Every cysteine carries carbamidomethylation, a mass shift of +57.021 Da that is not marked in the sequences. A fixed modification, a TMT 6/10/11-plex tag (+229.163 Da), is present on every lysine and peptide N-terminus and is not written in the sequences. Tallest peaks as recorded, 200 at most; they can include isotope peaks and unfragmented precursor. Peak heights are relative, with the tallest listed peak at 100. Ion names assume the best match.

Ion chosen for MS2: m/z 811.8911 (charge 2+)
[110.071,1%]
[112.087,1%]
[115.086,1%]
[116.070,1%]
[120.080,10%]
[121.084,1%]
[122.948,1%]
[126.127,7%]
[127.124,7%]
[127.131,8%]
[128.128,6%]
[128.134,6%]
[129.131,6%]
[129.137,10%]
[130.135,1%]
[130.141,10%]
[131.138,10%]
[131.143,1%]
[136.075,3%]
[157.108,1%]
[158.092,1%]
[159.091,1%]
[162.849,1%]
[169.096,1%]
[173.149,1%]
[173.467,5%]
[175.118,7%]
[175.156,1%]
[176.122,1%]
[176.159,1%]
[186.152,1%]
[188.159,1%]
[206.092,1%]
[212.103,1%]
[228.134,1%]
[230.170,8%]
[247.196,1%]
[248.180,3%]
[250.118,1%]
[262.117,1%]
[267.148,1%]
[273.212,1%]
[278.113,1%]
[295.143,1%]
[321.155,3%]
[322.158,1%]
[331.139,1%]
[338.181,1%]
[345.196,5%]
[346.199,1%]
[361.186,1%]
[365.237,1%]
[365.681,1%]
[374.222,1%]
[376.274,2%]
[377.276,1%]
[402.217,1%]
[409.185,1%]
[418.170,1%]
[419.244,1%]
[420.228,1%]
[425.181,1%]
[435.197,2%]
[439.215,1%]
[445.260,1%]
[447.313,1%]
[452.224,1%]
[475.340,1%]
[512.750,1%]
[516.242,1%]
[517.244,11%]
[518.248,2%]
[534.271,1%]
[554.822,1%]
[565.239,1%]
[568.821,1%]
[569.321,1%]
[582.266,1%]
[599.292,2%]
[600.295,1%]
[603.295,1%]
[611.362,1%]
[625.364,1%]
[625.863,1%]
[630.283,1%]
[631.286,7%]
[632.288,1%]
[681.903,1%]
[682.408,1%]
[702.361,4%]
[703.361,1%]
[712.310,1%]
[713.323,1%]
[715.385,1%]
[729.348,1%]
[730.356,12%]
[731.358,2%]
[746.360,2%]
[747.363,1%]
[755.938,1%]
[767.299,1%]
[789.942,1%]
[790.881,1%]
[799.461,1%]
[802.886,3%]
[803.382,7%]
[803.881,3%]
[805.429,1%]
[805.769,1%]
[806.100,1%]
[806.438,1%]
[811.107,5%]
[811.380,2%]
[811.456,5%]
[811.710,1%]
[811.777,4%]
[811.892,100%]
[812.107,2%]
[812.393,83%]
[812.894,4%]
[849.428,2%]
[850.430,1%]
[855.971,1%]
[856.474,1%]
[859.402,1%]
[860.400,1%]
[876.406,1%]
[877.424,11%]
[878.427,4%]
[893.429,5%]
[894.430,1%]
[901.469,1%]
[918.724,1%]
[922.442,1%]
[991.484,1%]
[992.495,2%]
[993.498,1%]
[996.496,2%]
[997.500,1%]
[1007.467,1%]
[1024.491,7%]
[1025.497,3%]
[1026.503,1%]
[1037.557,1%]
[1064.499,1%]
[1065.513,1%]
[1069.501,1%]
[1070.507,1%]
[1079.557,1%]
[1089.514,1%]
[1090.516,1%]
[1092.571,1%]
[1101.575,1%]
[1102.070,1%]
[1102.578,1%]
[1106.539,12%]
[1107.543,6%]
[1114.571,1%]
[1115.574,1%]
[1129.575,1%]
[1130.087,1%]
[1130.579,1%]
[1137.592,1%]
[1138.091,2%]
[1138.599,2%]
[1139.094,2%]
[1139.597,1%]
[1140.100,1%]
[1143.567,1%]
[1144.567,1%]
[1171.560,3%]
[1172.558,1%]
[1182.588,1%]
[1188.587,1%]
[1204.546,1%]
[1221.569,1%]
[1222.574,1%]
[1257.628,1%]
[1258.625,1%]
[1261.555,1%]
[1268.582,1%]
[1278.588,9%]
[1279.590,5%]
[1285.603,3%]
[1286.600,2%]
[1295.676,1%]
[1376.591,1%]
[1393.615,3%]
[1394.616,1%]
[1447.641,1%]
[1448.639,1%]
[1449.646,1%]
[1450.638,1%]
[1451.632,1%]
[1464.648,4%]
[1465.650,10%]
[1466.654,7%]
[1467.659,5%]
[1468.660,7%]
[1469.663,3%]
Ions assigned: {"112.087": "Imm-R-NH3", "120.080": "Imm-F", "121.084": "Imm-F+i", "126.127": "tag reporter", "127.124": "tag reporter", "127.131": "tag reporter", "128.128": "tag reporter", "128.134": "tag reporter", "129.131": "tag reporter", "129.137": "tag reporter", "130.135": "tag reporter", "130.141": "tag reporter", "131.138": "tag reporter", "131.143": "tag reporter", "136.075": "Imm-Y", "157.108": "y1-H2O", "158.092": "y1-NH3", "175.118": "y1", "176.122": "y1+i", "230.170": "intact tag", "250.118": "internal-NY-CO", "262.117": "internal-FN", "267.148": "internal-FF-CO", "278.113": "internal-NY", "295.143": "internal-FF", "321.155": "y2-NH3", "322.158": "y2-NH3+i", "338.181": "y2", "345.196": "b1", "346.199": "b1+i", "361.186": "internal-NVF", "374.222": "a2", "402.217": "b2", "409.185": "internal-FFN", "425.181": "internal-FNY", "435.197": "y3-NH3", "452.224": "y3", "517.244": "b3", "518.248": "b3+i", "582.266": "y4-NH3", "599.292": "y4", "600.295": "y4+i", "603.295": "a4", "631.286": "b4", "632.288": "b4+i", "702.361": "a5", "703.361": "a5+i", "713.323": "b5-NH3", "730.356": "b5", "731.358": "b5+i", "746.360": "y5", "747.363": "y5+i", "802.886": "p-H2O^2", "803.382": "p-NH3^2", "803.881": "p-NH3^2+i", "811.892": "p^2", "812.393": "p^2+i", "812.894": "p^2+2i", "849.428": "a6", "850.430": "a6+i", "876.406": "y6-NH3", "877.424": "b6", "878.427": "b6+i", "893.429": "y6", "894.430": "y6+i", "992.495": "y7", "993.498": "y7+i", "996.496": "a7", "997.500": "a7+i", "1007.467": "b7-NH3", "1024.491": "b7", "1025.497": "b7+i", "1026.503": "b7+2i", "1089.514": "y8-NH3", "1090.516": "y8-NH3+i", "1106.539": "y8", "1107.543": "y8+i", "1143.567": "a8", "1144.567": "a8+i", "1171.560": "b8", "1172.558": "b8+i", "1204.546": "y9-NH3", "1221.569": "y9", "1222.574": "y9+i", "1261.555": "y10-NH3", "1268.582": "b9-NH3", "1278.588": "y10", "1279.590": "y10+i", "1285.603": "b9", "1286.600": "b9+i"}
Interpretation: DGDNVFFFNYR
Match confidence: 99%
PTMs: only the fixed ones | Mass error: -3.2 ppm | Share of listed intensity explained: 78% | Protein match: 2,3-bisphosphoglycerate-independent phosphoglycerate mutase (CTHT_0016420, G0S293) | Protein positions: 252-262 | Order taken from the database: none

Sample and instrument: The sample under study is from Thermochaetoides thermophila. Experimental condition: strain: CGMCC 3.17990; material: mycelium; medium: CCM medium; time: 3 days growth; temperature: 30, 50 and 55 °C mixed in one TMT set; fraction: 4. Enzyme: trypsin. The instrument was Q Exactive Plus, and the fragmentation method was HCD.